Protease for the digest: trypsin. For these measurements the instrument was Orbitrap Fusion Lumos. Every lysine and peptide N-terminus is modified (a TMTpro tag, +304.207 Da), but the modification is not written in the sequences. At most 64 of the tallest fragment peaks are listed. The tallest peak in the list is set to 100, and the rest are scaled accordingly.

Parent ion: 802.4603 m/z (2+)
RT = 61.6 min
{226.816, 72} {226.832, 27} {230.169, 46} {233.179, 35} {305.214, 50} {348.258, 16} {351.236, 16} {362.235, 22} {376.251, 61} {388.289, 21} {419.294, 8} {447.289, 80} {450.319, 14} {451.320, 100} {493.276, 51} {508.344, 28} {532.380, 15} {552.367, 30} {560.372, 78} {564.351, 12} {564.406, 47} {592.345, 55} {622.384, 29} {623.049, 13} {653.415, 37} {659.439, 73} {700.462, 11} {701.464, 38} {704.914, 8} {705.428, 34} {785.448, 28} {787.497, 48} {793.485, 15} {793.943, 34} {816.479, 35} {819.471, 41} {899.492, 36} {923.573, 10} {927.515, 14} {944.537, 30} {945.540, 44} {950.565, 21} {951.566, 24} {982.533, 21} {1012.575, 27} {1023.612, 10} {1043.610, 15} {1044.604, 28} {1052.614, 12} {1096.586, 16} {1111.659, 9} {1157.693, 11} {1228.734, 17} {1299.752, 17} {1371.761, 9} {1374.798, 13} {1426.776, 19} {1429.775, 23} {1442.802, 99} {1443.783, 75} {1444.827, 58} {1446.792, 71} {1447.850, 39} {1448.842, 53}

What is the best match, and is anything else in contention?
- GMVLNYNGK: 99%

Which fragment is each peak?
305.21 -> cleaved tag, 362.24 -> b1, 451.32 -> y1, 493.28 -> b2, 508.34 -> y2, 564.35 -> a3, 592.35 -> b3, 622.38 -> y3, 705.43 -> b4, 785.45 -> y4, 793.94 -> p-NH3++, 819.47 -> b5, 899.49 -> y5, 982.53 -> b6, 1012.58 -> y6, 1096.59 -> b7
Probable second peptide in the scan: AALVQYTTK (2+, m/z 801.99): 447.29 -> b2, 552.37 -> y2, 560.37 -> b3, 653.42 -> y3, 659.44 -> b4, 787.50 -> b5, 816.48 -> y4, 944.54 -> y5, 950.57 -> b6, 1043.61 -> y6